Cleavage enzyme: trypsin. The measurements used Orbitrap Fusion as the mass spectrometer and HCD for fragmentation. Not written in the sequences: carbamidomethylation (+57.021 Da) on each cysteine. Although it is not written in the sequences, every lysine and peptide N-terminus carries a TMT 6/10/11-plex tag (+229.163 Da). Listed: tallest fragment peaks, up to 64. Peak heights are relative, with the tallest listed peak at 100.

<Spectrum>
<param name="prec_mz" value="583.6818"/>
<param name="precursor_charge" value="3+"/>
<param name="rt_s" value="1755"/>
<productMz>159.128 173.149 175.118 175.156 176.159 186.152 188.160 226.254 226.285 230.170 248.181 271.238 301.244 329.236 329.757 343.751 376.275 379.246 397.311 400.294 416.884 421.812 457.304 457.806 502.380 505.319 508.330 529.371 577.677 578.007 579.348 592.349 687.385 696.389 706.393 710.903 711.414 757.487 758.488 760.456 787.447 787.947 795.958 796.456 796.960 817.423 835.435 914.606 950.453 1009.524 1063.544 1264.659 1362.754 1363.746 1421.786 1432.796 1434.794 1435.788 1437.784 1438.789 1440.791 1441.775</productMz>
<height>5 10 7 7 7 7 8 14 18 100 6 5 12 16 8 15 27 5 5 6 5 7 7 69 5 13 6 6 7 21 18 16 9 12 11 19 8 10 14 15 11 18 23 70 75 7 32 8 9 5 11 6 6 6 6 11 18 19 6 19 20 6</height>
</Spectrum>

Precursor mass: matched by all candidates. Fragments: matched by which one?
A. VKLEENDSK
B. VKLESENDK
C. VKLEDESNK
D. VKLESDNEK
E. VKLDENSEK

Best fit: E
The counts of b and y ions that match are 8 for A, 9 for B, 9 for C, 10 for D and 15 for E.

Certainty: confident, 99%
Assigned peaks:
* 376.275 = y1 +K
* 505.319 = y2 +E
* 592.349 = y3 +S
* 706.393 = y4 +N
* 835.435 = y5 +E
* 950.453 = y6 +D
* 1063.544 = y7 +L
* 710.903 = y8^2 +K
* 329.236 = b1 +V
* 343.751 = b2^2 +K
* 400.294 = b3^2 +L
* 914.606 = b4 +D
* 457.806 = b4^2
* 579.348 = b6^2 +EN
* 687.385 = b8^2 +SE
* 817.423 = y5-H2O
* 301.244 = a1
* 577.677 = prec-H2O^3
* 578.007 = prec-NH3^3
* 230.170 = whole tag